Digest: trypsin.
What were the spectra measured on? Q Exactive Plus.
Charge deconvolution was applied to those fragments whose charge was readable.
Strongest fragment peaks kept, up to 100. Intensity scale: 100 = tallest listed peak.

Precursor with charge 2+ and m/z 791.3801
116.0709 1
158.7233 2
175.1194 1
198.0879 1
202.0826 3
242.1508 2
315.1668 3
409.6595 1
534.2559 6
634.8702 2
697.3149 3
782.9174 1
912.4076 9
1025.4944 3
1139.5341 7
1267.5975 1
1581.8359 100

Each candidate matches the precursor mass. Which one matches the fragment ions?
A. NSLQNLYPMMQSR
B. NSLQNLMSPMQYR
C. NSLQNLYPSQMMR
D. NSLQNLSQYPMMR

Answer: D

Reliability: high, 99%
Assigned peaks:
912.4076 → y7
1139.5341 → y9
534.2559 → y4
202.0826 → b2
1025.4944 → y8
697.3149 → y5
315.1668 → b3
175.1194 → y1
1267.5975 → y10